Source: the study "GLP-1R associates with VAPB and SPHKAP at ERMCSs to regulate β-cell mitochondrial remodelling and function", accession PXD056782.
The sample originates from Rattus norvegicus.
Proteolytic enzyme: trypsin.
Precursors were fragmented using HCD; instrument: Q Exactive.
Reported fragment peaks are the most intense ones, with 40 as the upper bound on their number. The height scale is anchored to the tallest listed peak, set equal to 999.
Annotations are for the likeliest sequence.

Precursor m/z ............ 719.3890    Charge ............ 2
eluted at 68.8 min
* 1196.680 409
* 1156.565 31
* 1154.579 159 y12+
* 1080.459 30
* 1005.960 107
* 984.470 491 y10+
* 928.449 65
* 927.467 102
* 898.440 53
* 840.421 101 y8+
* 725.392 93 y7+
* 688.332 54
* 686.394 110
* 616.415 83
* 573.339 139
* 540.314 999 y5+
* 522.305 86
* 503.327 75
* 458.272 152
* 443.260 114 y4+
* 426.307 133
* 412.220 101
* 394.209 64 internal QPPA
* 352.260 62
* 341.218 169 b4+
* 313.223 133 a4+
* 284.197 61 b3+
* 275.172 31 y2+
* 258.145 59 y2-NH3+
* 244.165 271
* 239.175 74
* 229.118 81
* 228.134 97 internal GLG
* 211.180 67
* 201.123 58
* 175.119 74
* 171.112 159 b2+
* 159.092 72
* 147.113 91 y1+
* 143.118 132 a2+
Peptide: GLLGLGSDGQPPAQK 0.99
PTMs: none
Chemical formula: C62H104N18O21
Monoisotopic mass: 1436.7623 Da
Bond coverage: 10 of 14
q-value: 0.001
Protein: Major vault protein (Mvp, Q62667)
Residues whose order the peaks leave open: G1-L2, G6-S7, G9-Q10, P12-A13